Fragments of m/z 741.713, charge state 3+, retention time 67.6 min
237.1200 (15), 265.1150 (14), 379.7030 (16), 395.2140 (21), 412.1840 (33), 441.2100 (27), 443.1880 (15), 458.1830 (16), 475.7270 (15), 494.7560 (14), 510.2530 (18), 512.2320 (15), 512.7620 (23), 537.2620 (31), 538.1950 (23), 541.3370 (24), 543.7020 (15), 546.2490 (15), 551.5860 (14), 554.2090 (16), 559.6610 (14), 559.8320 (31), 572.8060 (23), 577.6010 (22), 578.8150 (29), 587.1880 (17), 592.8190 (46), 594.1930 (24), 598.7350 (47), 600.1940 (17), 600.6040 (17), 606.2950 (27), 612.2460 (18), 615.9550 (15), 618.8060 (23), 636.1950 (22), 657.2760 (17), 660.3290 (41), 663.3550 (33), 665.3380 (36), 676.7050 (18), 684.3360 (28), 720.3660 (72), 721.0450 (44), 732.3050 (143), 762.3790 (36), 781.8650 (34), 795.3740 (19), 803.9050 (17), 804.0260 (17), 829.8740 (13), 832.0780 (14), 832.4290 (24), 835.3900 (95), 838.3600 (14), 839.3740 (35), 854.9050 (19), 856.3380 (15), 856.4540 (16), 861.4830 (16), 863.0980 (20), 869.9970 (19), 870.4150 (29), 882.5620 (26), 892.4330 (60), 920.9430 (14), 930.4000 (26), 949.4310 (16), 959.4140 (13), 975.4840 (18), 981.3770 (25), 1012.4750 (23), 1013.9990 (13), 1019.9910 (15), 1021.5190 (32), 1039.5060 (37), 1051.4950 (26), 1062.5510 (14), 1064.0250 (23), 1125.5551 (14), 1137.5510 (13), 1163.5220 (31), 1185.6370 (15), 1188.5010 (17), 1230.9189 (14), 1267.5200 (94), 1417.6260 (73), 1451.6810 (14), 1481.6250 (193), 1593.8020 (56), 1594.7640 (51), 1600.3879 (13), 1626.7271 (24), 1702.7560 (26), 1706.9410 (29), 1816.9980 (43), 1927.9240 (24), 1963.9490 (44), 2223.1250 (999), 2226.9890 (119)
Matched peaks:
- 892.43: y7
- 1039.51: y8
- 684.34: y11++
- 1593.80: y13
- 1019.99: y17++
- 856.45: b8
- 592.82: b11++
- 1963.95: y16-H2O
- 2223.13: precursor
Rank 1: ALGM[Oxidation]KLPETNLFETEETRK
Est. probability: 0.90
Modifications: oxidation on M4
Formula: C96H159N25O33S
Calculated mass: 2222.1253 Da
Explained intensity: 33%
Bond coverage: 5 of 18
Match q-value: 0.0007
Protein match: Lysine--tRNA ligase (KARS1, Q15046)
Residues: 403-421
Precursor neutral mass: 2222.117 Da

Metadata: organism=Homo sapiens. Protease used: trypsin. Spectra from timsTOF Pro 2.